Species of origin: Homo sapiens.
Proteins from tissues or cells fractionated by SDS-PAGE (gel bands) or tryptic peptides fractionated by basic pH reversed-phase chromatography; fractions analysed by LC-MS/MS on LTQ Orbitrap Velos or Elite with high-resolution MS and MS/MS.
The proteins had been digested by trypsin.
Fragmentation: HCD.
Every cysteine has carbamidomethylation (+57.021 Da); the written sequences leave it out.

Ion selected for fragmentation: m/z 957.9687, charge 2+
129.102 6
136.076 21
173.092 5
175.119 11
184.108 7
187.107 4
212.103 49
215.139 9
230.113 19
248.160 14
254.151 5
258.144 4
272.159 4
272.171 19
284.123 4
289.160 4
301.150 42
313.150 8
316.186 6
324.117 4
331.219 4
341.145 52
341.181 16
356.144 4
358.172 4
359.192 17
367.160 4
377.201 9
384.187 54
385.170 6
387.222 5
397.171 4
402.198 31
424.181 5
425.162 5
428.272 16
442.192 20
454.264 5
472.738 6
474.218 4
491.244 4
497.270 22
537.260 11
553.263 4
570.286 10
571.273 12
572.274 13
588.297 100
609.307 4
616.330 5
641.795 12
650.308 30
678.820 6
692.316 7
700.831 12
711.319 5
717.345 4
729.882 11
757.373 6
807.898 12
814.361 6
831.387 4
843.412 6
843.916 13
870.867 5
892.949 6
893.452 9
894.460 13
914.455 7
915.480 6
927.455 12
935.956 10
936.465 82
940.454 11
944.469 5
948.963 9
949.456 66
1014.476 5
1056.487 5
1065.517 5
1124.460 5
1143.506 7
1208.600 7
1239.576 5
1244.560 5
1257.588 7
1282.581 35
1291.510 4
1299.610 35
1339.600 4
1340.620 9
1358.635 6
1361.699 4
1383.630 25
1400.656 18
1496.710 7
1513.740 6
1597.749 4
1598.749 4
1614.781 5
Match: [+43.0058]-SVATITPEELNCERPR
Conf.: 99%
PTMs: carbamylation on the N-terminus
Elemental formula: C78H131N25O29S
Precursor error: -1.9 ppm
Share of listed intensity explained: 52%
Bond coverage: 14 of 15
Protein: Peroxidasin homolog (PXDN, Q92626)
Neutral mass: 1913.923 Da
Fragment assignments: 173.092: AT internal, 175.119: y1, 212.103: b2-H2O, 215.139: TI internal, 230.113: b2, 254.151: VAT-H2O internal, 272.159: VAT internal, 272.171: y2, 301.150: b3, 316.186: TIT internal, 356.144: PEE internal, 384.187: b4-H2O, 387.222: ATIT internal, 402.198: b4, 428.272: y3, 497.270: b5-H2O, 537.260: y8++, 616.330: b6, 641.795: y10-NH3++, 650.308: y10++, 692.316: y11-NH3++, 700.831: y11++, 717.345: y5, 757.373: y12++, 807.898: y13++, 814.361: y6-NH3, 831.387: y6, 843.412: y14++, 892.949: y15++, 893.452: y15++ isotope, 944.469: y7, 948.963: p-H2O++, 949.456: p-NH3++, 1056.487: y8-NH3, 1282.581: y10-NH3, 1299.610: y10, 1340.620: b12-H2O, 1358.635: b12, 1383.630: y11-NH3, 1400.656: y11, 1496.710: y12-NH3, 1513.740: y12, 1597.749: y13-NH3, 1598.749: y13-NH3 isotope, 1614.781: y13